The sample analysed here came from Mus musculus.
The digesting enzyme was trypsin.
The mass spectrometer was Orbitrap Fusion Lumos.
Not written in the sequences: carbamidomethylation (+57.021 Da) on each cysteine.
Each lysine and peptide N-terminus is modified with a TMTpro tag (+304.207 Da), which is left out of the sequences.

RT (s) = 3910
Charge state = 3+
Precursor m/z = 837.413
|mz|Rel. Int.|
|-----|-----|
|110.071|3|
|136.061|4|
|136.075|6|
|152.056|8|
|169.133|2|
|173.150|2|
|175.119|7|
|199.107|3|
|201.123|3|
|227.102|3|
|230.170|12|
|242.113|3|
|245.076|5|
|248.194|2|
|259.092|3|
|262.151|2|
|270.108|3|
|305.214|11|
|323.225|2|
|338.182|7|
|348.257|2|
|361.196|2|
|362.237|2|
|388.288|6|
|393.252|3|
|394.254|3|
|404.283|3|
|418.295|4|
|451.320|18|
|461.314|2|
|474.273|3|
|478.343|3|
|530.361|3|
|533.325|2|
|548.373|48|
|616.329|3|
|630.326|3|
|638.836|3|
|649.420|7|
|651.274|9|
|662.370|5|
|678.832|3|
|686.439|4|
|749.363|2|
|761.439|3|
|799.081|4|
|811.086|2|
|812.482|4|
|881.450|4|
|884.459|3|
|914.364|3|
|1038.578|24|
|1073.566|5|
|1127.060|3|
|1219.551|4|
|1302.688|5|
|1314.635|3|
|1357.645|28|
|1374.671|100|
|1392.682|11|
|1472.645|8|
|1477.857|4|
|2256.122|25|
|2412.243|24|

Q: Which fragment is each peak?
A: y1 +K 451.320, y2 +P 548.373, y3 +T 649.420, y4 +Y 812.482, y6 +PE 1038.578, b1 +R 461.314, b8 1472.645, y2-H2O 530.361, b3-H3PO4 686.439, b6-H3PO4 1073.566, b7-H3PO4^2+ 630.326, b8-H3PO4 1374.671, int(TP) 199.107, int(PE) 227.102, int(EE) 259.092, Imm-Y 136.075, intact tag 305.214

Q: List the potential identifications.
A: RS(+79.97)REEEWDPEYTPK, 99%

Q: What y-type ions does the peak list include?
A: y1, y2, y3, y4 and y6.

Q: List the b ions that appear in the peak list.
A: b1 and b8.

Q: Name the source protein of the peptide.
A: Thyroid hormone receptor-associated protein 3 (Thrap3, Q569Z6), residues 859 to 872.

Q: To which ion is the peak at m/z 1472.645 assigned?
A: m/z 1472.645 = b8; the first 8 residues (RSREEEWD), charge 1+.